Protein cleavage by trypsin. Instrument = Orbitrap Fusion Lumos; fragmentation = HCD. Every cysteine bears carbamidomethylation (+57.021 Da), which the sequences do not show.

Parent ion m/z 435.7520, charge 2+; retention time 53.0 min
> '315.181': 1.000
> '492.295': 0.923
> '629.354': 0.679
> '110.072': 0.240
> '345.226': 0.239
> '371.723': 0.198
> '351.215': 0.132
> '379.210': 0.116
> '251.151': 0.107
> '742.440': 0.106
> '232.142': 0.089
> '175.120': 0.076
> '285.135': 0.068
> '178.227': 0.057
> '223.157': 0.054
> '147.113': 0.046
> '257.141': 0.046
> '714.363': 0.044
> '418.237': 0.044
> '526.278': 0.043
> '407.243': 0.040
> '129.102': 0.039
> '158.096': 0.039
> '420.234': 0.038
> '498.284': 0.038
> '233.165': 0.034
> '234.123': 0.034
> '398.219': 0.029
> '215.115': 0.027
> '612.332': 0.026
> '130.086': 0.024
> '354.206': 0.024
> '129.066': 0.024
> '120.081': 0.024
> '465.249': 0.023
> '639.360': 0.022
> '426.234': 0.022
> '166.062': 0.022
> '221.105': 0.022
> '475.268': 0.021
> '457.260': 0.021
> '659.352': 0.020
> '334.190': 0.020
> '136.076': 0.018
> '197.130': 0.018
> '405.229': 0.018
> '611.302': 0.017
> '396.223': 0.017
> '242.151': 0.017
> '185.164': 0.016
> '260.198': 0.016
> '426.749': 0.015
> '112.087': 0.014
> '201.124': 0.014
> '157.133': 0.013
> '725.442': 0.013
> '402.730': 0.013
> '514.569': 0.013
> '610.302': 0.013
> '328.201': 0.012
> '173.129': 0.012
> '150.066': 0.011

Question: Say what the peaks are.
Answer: 175.120 is y1, 232.142 is y2, 345.226 is y3, 492.295 is y4, 629.354 is y5, 315.181 is y5 2+, 742.440 is y6, 371.723 is y6 2+, 407.243 is y7 2+, 129.066 is b2, 242.151 is b3, 379.210 is b4, 526.278 is b5, 639.360 is b6, 215.115 is y2-NH3, 328.201 is y3-NH3, 475.268 is y4-NH3, 612.332 is y5-NH3, 351.215 is a4, 498.284 is a5, 426.749 is precursor-H2O 2+, 223.157 is int. LH-CO, 251.151 is int. LH, 257.141 is int. HF-CO, 285.135 is int. HF, 398.219 is int. LHF, 110.072 is imm(H), 112.087 is imm(R-NH3), 120.081 is imm(F)

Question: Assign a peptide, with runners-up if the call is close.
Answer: GALHFLGR (0.99)

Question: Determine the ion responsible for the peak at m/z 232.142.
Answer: At m/z 232.142: y2, corresponding to the last 2 residues (GR), charge 1+.

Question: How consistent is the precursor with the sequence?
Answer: +2.6 ppm, based on a calculated m/z of 435.7509.

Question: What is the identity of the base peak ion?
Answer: At m/z 315.181: y5 2+, corresponding to the last 5 residues (HFLGR), charge 2+.

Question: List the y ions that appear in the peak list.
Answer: y1, y2, y3, y4, y5, y6 and y7.